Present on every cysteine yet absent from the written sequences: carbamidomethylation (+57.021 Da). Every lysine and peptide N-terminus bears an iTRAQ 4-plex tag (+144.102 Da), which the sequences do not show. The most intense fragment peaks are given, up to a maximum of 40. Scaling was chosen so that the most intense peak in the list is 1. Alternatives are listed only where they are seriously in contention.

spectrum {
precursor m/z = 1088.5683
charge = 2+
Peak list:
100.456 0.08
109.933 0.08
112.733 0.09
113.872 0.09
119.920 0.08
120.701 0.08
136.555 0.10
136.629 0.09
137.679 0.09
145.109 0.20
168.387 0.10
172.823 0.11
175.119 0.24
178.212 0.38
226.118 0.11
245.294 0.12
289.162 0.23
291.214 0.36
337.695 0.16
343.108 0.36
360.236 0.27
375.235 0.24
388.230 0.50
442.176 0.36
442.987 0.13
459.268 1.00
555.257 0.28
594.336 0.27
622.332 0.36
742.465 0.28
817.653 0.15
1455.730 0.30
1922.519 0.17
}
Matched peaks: 175.12 (y1), 375.24 (y3), 1455.73 (y12), 289.16 (b2), 388.23 (b3), 459.27 (b4), 622.33 (b5), 360.24 (a3), 594.34 (a5), 226.12 (internal-PQ), 145.11 (cleaved tag)
Ranking:
1. GSVAYVPQQAWIQNDSLR (highly likely)
Modified residues: only the fixed ones | Chemical formula: C94[13C]3H150N27[15N]O29 | Calculated monoisotopic mass: 2175.1195 Da | Precursor mass error: +1.2 ppm | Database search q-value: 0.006 | Protein: Multidrug resistance-associated protein 1 (Abcc1, O35379) | Protein's organism: Mus musculus | Order taken from the database: G1-S2, P7-D15, S16-L17

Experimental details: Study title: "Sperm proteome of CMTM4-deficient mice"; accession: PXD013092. Source species: Mus musculus. The sample: material: sperm; itraq mix: Cmtm4 knockout and wild type. The enzyme used for digestion was trypsin. Source instrument: Q Exactive.